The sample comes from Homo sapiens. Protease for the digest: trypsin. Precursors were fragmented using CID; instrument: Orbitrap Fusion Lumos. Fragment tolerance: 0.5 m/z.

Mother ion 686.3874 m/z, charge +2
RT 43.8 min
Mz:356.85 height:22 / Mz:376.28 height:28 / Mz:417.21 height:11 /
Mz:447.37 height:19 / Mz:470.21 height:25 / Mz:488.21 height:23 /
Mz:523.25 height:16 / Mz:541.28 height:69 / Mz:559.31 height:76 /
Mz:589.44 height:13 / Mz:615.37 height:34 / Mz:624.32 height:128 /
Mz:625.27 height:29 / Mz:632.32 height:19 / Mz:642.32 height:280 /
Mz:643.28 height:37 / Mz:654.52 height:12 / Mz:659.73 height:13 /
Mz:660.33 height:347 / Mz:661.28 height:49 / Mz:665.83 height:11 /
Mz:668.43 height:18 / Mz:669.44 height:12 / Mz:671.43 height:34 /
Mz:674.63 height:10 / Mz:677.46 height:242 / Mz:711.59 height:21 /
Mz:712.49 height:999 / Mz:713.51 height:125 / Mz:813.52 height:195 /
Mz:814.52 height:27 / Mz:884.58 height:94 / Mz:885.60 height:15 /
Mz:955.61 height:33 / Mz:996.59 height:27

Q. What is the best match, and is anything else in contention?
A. TDSLAATPPAAK(+229.16) - 99%

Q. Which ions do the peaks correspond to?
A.
376.28 → y1
417.21 → b4
447.37 → y2
470.21 → b5-H2O
488.21 → b5
541.28 → b6-H2O
559.31 → b6
615.37 → y4
642.32 → b7-H2O
643.28 → b7-H2O iso1
660.33 → b7
661.28 → b7 iso1
677.46 → precursor-H2O^2
712.49 → y5
713.51 → y5 iso1
813.52 → y6
814.52 → y6 iso1
884.58 → y7
885.60 → y7 iso1
955.61 → y8
996.59 → b11

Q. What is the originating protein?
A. Insulin receptor substrate 2 (IRS2, Q9Y4H2), residues 344 to 355.

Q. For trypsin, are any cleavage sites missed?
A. No missed sites.

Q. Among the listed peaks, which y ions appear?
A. y1, y2, y4, y5, y6, y7 and y8.